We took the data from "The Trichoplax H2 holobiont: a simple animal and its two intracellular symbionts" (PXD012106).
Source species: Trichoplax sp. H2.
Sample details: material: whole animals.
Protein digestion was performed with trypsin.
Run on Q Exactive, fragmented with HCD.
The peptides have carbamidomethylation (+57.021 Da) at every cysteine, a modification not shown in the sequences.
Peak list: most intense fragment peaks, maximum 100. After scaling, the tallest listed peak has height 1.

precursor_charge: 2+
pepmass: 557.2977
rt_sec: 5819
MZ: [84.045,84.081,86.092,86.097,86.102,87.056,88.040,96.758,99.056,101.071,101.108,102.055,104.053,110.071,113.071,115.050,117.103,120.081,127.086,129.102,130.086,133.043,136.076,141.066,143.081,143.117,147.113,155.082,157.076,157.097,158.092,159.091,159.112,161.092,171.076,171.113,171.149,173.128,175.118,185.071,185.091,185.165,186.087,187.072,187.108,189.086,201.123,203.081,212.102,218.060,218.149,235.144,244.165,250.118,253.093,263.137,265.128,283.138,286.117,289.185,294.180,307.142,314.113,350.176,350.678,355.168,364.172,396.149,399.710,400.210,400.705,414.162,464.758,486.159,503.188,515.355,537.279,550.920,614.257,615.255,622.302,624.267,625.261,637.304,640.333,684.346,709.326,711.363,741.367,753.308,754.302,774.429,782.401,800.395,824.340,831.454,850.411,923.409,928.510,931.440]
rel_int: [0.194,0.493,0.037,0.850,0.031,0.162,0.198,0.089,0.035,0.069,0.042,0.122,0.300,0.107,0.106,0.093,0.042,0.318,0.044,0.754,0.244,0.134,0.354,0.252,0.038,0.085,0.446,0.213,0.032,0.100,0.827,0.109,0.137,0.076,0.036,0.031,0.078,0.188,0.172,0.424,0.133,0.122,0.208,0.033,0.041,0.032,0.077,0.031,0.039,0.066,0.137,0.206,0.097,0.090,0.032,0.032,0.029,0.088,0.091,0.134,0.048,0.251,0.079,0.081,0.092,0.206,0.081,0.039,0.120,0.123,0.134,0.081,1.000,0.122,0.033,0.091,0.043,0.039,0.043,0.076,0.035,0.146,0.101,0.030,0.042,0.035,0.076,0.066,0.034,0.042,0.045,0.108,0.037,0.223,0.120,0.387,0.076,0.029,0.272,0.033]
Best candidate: NAPGGSDLLAAK
ID confidence: very strong, 99%
Chemical formula: C47H80N14O17
Calculated monoisotopic mass: 1112.5826 Da
Precursor mass error: -1.6 ppm
Intensity explained: 46%
Cleavages seen: 7 of 11
Protein match: Signal recognition particle subunit SRP68 (TRIADDRAFT_52953, B3RMW7)
Precursor neutral mass: 1112.581 Da
Identified fragments: 84.081 [immonium K-17], 86.097 [immonium L/I], 87.056 [a1], 88.040 [immonium D], 101.108 [immonium K], 129.102 [y1-18], 130.086 [y1-17], 147.113 [y1], 158.092 [a2], 186.087 [b2], 201.123 [y2-17], 212.102 [internal PGG], 218.149 [y2], 265.128 [b3-18], 283.138 [b3], 289.185 [y3], 414.162 [internal PGGSD], 464.758 [y10^2+], 515.355 [y5], 774.429 [y8], 831.454 [y9], 928.510 [y10]